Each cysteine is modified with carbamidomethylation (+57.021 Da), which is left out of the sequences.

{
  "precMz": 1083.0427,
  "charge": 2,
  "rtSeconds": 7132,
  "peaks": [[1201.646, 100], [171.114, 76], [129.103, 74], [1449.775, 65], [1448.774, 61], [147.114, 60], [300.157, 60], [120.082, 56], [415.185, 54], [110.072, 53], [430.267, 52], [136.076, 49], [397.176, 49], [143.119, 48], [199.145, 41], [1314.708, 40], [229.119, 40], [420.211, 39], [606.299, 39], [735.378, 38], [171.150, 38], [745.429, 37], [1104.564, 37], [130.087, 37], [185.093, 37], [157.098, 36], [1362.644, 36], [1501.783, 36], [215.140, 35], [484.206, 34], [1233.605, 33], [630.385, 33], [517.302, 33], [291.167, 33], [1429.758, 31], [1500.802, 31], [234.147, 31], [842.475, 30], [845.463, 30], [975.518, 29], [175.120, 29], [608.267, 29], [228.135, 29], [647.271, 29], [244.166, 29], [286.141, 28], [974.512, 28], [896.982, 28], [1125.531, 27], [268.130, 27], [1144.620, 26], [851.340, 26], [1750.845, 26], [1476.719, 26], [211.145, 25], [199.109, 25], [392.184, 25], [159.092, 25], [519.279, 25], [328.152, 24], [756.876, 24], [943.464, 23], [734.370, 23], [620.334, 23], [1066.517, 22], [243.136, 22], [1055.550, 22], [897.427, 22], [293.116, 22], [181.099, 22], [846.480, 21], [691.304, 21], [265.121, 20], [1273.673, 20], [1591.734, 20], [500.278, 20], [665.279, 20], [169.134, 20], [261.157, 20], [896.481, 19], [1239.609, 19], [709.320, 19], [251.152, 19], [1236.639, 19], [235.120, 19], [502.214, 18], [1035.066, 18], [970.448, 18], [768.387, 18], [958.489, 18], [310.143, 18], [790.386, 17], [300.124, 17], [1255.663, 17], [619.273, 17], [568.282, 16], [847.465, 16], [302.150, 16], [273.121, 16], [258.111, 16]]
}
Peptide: SPTESYADIGGLESQIQEIK (high)
Precursor error: +8.0 ppm
Intensity explained: 33%
Bonds covered: 14 of 19
From protein: 26S proteasome regulatory subunit 4 homolog (RPT2, A0A1D8PIV7)
Position in protein: 180-199
Precursor neutral mass: 2164.071 Da
Stretches of unproven order: S1-P2, G11-L12, S14-Q15, Q17-I19
Peak identities: 1201.646 -> y11; 129.103 -> y1-H2O; 147.114 -> y1; 415.185 -> b4; 136.076 -> imm. Y; 397.176 -> b4-H2O; 1314.708 -> y12; 130.087 -> y1-NH3; 185.093 -> b2; 157.098 -> a2; 484.206 -> b5-H2O; 630.385 -> y5; 517.302 -> y4; 1429.758 -> y13; 1500.802 -> y14; 845.463 -> y7; 228.135 -> int(IGG); 647.271 -> b6-H2O; 286.141 -> b3; 974.512 -> y8; 268.130 -> b3-H2O; 1144.620 -> y10; 851.340 -> b8; 328.152 -> int(PTE); 500.278 -> y4-NH3; 665.279 -> b6; 502.214 -> b5; 310.143 -> int(PTE-H2O)
Probable co-eluting peptide: GIEYLDLEEEQLNTVEGSK, 2+, precursor 1083.53. Ions: 171.114 -> b2; 234.147 -> y2; 291.167 -> y3; 300.157 -> b3; 420.211 -> y4; 519.279 -> y5; 734.370 -> y7; 975.518 -> y9; 1104.564 -> y10; 1233.605 -> y11; 1362.644 -> y12

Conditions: The sample analysed here came from Candida albicans. Sample conditions: material: isolated mitochondria; extract: FASP trypsin digest. The digesting enzyme was trypsin. Instrument: LTQ Orbitrap Elite; fragmentation: HCD.